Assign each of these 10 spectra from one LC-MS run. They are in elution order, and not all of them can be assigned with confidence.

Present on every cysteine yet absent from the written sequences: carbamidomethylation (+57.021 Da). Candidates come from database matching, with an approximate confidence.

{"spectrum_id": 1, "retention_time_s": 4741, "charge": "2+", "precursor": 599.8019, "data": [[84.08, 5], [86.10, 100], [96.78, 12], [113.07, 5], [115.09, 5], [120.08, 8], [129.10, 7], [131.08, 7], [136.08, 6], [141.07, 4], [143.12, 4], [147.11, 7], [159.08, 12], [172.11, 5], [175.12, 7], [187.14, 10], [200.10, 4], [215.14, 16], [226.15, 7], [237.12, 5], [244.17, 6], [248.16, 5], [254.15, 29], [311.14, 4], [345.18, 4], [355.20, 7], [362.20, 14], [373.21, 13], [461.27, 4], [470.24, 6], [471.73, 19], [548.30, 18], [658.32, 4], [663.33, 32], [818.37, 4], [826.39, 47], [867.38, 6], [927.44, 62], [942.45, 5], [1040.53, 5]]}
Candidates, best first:
  GTITYDSVNTK (99%)
Precursor neutral mass: 1197.589 Da
Fragment ions:
84.08 → Imm-K-NH3
86.10 → Imm-L/I
129.10 → y1-H2O+
131.08 → a2+
136.08 → Imm-Y
141.07 → b2-H2O+
147.11 → y1+
159.08 → b2+
187.14 → internal TI-CO
215.14 → internal TI
244.17 → a3+
248.16 → y2+
254.15 → b3-H2O+
345.18 → y3-NH3+
355.20 → b4-H2O+
362.20 → y3+
373.21 → b4+
461.27 → y4+
548.30 → y5+
663.33 → y6+
826.39 → y7+
927.44 → y8+
1040.53 → y9+

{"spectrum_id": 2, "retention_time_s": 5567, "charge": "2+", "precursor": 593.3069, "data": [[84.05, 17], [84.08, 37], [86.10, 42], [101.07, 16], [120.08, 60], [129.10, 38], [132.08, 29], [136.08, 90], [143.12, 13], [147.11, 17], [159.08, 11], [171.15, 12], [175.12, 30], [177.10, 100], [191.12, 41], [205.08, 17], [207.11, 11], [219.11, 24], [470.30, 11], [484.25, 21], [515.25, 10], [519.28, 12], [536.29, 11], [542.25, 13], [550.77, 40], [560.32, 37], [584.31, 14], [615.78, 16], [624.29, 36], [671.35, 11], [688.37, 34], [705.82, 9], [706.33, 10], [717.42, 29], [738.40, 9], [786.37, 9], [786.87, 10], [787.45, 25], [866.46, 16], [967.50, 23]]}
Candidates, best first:
  AFTGAYWNKK (90%)
Precursor neutral mass: 1184.599 Da
Fragment ions:
84.08 → Imm-K-NH3
120.08 → Imm-F
129.10 → y1-H2O+
136.08 → Imm-Y
147.11 → y1+
191.12 → a2+
219.11 → b2+
484.25 → y8++
584.31 → p-H2O++
738.40 → y5+
866.46 → y7+
967.50 → y8+

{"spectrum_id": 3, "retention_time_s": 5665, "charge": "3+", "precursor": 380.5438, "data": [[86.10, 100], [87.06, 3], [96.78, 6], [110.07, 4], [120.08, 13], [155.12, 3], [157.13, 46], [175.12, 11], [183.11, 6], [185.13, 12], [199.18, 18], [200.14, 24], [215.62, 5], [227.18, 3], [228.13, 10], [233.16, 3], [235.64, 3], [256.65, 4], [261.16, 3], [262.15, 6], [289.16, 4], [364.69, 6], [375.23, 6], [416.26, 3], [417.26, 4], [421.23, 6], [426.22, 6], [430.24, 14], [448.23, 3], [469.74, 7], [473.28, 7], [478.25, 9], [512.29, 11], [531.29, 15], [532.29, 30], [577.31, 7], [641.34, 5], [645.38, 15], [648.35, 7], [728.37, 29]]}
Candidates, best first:
  ALNLSEHLSR (99%)
Precursor neutral mass: 1138.610 Da
Fragment ions:
86.10 → Imm-L/I
87.06 → Imm-N
110.07 → Imm-H
157.13 → a2+
175.12 → y1+
185.13 → b2+
200.14 → internal LN-CO
228.13 → internal LN
256.65 → y4++
262.15 → y2+
364.69 → y6++
375.23 → y3+
421.23 → y7++
469.74 → y8-NH3++
478.25 → y8++
512.29 → y4+
641.34 → y5+
728.37 → y6+

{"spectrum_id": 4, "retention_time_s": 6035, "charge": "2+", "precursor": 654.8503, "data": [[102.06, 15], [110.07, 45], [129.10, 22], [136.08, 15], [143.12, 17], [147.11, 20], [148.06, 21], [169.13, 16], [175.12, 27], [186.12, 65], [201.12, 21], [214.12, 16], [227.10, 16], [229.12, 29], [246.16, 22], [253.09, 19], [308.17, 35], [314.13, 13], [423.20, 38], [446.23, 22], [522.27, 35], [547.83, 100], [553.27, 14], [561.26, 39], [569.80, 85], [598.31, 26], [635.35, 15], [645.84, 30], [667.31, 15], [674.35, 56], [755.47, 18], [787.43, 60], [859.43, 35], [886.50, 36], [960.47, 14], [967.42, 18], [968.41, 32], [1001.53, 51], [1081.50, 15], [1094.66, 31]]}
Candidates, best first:
  LGHDVLIDEAAR (99%)
Precursor neutral mass: 1307.686 Da
Fragment ions:
102.06 → Imm-E
110.07 → Imm-H
143.12 → a2+
175.12 → y1+
201.12 → internal ID-CO
229.12 → internal ID
246.16 → y2+
253.09 → internal HD
308.17 → b3+
423.20 → b4+
446.23 → y4+
522.27 → b5+
561.26 → y5+
569.80 → y10++
598.31 → y11++
635.35 → b6+
645.84 → p-H2O++
674.35 → y6+
787.43 → y7+
886.50 → y8+
1001.53 → y9+

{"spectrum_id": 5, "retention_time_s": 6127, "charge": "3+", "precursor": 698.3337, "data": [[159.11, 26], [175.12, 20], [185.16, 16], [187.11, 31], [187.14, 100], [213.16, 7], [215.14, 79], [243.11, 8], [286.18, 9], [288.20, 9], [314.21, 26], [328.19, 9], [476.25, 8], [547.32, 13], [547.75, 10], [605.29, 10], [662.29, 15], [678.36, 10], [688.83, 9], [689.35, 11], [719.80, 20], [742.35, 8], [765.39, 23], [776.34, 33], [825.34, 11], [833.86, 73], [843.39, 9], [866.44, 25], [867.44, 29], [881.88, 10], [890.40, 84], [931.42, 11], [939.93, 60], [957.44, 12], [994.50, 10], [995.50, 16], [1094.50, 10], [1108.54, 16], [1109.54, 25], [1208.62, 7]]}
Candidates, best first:
  TLVIDIDNDHNTHETAER (99%)
Precursor neutral mass: 2091.979 Da
Fragment ions:
175.12 → y1+
185.16 → internal LV-CO
187.14 → a2+
213.16 → internal LV
215.14 → b2+
314.21 → b3+
328.19 → internal VID
476.25 → y4+
547.75 → y9++
605.29 → y5+
662.29 → y11++
719.80 → y12++
742.35 → y6+
776.34 → y13++
825.34 → y14-NH3++
833.86 → y14++
843.39 → y7+
867.44 → b8-NH3+
881.88 → y15-NH3++
890.40 → y15++
931.42 → y16-NH3++
939.93 → y16++
957.44 → y8+
1094.50 → y9+
Further peaks fit a co-eluting peptide: SVVNQTSMSATIR [z=2] - b2+ 187.11, b3+ 286.18, y2+ 288.20, y5+ 547.32, y6+ 678.36, y7+ 765.39, y8+ 866.44, y9+ 994.50, y10+ 1108.54

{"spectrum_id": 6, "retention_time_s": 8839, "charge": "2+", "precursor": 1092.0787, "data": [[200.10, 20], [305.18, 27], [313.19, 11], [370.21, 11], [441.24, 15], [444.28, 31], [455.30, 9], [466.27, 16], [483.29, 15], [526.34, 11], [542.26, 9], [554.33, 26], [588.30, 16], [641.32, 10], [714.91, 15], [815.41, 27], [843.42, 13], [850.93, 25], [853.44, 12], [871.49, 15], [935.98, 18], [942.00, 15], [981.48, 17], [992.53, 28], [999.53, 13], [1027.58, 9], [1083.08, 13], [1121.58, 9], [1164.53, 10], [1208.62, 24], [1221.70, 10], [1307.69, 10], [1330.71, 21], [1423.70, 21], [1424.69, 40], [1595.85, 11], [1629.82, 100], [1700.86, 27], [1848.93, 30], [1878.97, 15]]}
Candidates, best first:
  AQLGLAPSDAFIRPSAPADTGK (90%)
Precursor neutral mass: 2182.143 Da
Fragment ions:
200.10 → b2+
305.18 → y3+
313.19 → b3+
370.21 → b4+
455.30 → a5+
466.27 → b5-NH3+
483.29 → b5+
526.34 → a6+
554.33 → b6+
588.30 → y6+
641.32 → y7-H2O+
815.41 → y16++
843.42 → y9+
850.93 → y17++
853.44 → b9+
935.98 → y19++
992.53 → y20++
999.53 → y10+
1083.08 → p-H2O++
1330.71 → y13+
1595.85 → b16+
1629.82 → y16+
1700.86 → y17+
1878.97 → b19+

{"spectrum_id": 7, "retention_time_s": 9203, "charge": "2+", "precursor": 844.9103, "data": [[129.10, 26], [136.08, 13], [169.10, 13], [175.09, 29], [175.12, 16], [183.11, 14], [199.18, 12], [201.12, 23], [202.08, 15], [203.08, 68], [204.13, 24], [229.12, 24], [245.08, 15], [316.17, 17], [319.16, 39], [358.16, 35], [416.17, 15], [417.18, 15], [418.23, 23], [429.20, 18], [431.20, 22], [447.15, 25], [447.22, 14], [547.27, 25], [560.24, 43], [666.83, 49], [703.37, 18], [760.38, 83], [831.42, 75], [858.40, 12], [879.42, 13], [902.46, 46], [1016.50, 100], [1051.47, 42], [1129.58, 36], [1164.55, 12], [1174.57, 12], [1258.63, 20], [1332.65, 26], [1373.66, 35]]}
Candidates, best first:
  MAIDEINAAGGVEVDGK (99%)
Precursor neutral mass: 1687.806 Da
Fragment ions:
129.10 → y1-H2O+
175.09 → a2+
201.12 → internal ID-CO
203.08 → b2+
204.13 → y2+
229.12 → internal ID
245.08 → internal DE
316.17 → b3+
319.16 → y3+
358.16 → internal IDE
418.23 → y4+
429.20 → internal AIDE
431.20 → b4+
547.27 → y5+
560.24 → b5+
703.37 → y7+
760.38 → y8+
831.42 → y9+
858.40 → b8+
902.46 → y10+
1016.50 → y11+
1129.58 → y12+
1258.63 → y13+
1373.66 → y14+

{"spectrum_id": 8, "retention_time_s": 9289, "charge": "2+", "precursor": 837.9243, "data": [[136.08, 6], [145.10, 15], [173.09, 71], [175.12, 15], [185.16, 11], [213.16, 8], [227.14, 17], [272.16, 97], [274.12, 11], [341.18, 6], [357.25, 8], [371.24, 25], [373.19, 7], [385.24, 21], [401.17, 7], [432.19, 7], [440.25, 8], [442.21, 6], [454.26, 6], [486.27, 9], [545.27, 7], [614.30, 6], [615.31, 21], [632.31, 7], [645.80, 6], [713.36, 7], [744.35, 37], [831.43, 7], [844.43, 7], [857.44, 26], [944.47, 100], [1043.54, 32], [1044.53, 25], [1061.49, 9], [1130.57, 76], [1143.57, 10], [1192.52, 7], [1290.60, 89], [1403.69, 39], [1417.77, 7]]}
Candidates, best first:
  TAVLCSVSLEEDVPR (99%)
Precursor neutral mass: 1673.834 Da
Fragment ions:
145.10 → a2+
173.09 → b2+
175.12 → y1+
185.16 → internal VL-CO
213.16 → internal VL
272.16 → b3+
274.12 → internal LC
357.25 → a4+
371.24 → y3+
373.19 → internal VLC
385.24 → b4+
486.27 → y4+
545.27 → b5+
614.30 → b6-H2O+
615.31 → y5+
632.31 → b6+
645.80 → y11++
713.36 → b7-H2O+
744.35 → y6+
857.44 → y7+
944.47 → y8+
1043.54 → y9+
1130.57 → y10+
1290.60 → y11+

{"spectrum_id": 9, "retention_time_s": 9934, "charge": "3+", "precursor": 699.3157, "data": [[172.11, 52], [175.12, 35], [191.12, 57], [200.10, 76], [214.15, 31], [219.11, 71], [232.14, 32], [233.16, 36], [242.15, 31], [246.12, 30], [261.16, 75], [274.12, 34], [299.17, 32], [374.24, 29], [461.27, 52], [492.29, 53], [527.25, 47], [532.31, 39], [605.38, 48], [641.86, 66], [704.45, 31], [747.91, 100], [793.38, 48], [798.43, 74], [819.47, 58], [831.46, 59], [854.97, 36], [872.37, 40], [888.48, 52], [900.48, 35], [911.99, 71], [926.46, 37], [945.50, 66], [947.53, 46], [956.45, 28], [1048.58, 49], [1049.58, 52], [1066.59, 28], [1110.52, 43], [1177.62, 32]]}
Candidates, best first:
  SSLTGDDFYGPYDAQNFAK (60%)
Precursor neutral mass: 2094.925 Da
Fragment ions:
527.25 → y9++
793.38 → y7+
956.45 → y8+
1110.52 → y10+

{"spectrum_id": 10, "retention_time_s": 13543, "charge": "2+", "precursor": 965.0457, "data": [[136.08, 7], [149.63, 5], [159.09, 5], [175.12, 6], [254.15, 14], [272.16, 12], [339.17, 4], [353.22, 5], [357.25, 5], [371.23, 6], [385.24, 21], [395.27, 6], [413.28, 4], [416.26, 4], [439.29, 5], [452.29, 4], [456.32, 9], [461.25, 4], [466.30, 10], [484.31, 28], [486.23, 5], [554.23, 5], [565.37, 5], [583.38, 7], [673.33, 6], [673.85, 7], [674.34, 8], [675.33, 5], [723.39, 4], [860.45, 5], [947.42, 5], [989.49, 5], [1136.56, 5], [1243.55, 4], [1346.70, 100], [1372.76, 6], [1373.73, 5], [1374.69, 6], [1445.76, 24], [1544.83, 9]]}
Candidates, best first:
  ASLLVVPLFETVEDLQR (90%)
Precursor neutral mass: 1928.077 Da
Fragment ions:
175.12 → y1+
254.15 → b3-H2O+
272.16 → b3+
357.25 → a4+
385.24 → b4+
413.28 → internal SLLV
416.26 → y3+
456.32 → a5+
466.30 → b5-H2O+
484.31 → b5+
565.37 → b6-H2O+
583.38 → b6+
673.85 → y11++
723.39 → y12++
860.45 → y7+
989.49 → y8+
1136.56 → y9+
1346.70 → y11+
1445.76 → y12+
1544.83 → y13+

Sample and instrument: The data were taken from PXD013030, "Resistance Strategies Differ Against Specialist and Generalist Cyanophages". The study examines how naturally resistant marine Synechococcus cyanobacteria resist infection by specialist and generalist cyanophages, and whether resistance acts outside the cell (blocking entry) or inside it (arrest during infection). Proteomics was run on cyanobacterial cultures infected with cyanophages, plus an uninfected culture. The sample: organism: Synechococcus; treatment: cyanophage infection. Digestion: trypsin. Instrument = Q Exactive; fragmentation = HCD.